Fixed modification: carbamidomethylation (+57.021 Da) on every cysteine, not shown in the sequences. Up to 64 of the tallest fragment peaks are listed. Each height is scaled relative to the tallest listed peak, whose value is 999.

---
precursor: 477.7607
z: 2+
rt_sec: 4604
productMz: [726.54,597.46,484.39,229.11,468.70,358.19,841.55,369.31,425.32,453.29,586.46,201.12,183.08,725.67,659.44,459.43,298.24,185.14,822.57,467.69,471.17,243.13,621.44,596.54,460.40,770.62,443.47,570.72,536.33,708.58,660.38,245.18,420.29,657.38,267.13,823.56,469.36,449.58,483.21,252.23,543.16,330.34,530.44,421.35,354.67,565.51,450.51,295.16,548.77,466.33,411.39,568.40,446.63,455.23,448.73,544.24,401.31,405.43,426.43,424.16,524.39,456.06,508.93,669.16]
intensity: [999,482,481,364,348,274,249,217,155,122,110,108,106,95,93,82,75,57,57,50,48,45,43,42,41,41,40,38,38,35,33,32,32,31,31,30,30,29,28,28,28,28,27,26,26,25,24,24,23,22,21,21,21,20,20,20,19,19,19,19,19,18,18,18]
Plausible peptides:
1) LDELDALR(+10.01) (0.99)
Modified residues: a heavy SILAC label on R8
Chemical formula: C34[13C]6H69N7[15N]4O15
Monoisotopic mass: 953.5057 Da
Mass error: +1.2 ppm
Protein: 5-methyltetrahydropteroyltriglutamate--homocysteine methyltransferase (metE, A6QE38)
Protein positions: 348-355
Taxon: Staphylococcus aureus
Measured neutral mass: 953.507 Da
Assigned peaks: y1 = 185.14, a2 = 201.12, b2 = 229.11, y2 = 298.24, a3 = 330.34, b3 = 358.19, y3 = 369.31, b4-H2O = 453.29, y4-H2O = 466.33, parent-H2O²⁺ = 468.70, b4 = 471.17, y4 = 484.39, b5-H2O = 568.40, b5 = 586.46, y5 = 597.46, b6 = 657.38, y6 = 726.54, b7 = 770.62, y7 = 841.55

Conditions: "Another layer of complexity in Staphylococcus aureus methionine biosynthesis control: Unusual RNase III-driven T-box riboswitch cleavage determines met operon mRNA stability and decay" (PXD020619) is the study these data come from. Species of origin: Staphylococcus aureus subsp. aureus str. Newman. The digestion used trypsin. Fragmentation was done with CID. Fragment m/z values are accurate only to about 0.5.